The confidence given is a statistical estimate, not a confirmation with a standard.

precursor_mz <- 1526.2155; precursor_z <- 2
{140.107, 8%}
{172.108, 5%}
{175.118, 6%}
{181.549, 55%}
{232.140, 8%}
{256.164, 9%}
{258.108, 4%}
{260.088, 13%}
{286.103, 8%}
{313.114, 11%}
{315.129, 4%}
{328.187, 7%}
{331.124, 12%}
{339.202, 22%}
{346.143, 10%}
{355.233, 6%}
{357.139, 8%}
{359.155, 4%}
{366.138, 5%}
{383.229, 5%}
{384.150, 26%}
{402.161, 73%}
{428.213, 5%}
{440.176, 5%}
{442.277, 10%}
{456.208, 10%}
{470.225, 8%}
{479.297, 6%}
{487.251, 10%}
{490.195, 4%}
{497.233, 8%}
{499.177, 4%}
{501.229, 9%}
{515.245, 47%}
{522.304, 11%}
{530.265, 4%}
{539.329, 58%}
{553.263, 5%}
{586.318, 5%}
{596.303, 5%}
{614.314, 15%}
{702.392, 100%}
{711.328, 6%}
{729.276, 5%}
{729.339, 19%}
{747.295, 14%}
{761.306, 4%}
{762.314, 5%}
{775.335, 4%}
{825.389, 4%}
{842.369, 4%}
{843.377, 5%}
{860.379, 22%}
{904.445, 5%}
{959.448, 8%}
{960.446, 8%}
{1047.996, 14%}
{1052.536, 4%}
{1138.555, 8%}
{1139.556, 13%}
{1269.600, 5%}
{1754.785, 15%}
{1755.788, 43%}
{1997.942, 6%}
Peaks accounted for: 175.118 y1 +R, 232.140 y2 +G, 442.277 y4 +PL, 539.329 y5 +P, 702.392 y6 +Y, 904.445 y8 +SD, 1138.555 y10 +SF, 1754.785 y15, 260.088 b3 +SGD, 331.124 b4 +A, 402.161 b5 +A, 515.245 b6 +I, 614.314 b7 +V, 729.339 b8 +D, 860.379 b9 +M, 959.448 b10 +V, 522.304 y5-NH3, 313.114 b4-H2O, 384.150 b5-H2O, 497.233 b6-H2O, 596.303 b7-H2O, 711.328 b8-H2O, 842.369 b9-H2O, 487.251 a6, 586.318 a7, 256.164 int. AAI, 258.108 int. DAA, 315.129 int. GDAA, 328.187 int. IVD, 339.202 int. PGK[Propionyl], 346.143 int. VDM, 355.233 int. AAIV, 960.446 b10 13C
Proposed sequence: SGDAAIVDMVPGK[Propionyl]PMC[Carbamidomethyl]VESFSDYPPLGR
Match confidence: fairly high, 90%
Could also be: none
PTMs: propionylation on K13 and carbamidomethylation on C16
Share of listed intensity explained: 67%
Order not shown by the fragments: S1-D3, P11-K13, P14-E18, S19-F20, S21-D22, P25-L26

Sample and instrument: The study's record names Escherichia coli and Homo sapiens. Live, formaldehyde-fixed or fixed+permeabilized A549 cells labeled with 1 mM NHS ester for 30 min, Tris-quenched, formaldehyde reversed by boiling, SP3 cleanup, trypsin digest, C18 ZipTip; nanoLC C18 50 cm, Orbitrap Eclipse DDA stepped HCD. Sample details: strain: A549; material: cells; treatment: 4% formaldehyde fixation; dose: 1 mM labeling reagent; time: 30 min labeling; medium: Ham's F-12K with 10% FBS. The peptides come from proteins digested with trypsin. The mass spectrometer used was Orbitrap Eclipse, with HCD as the fragmentation method.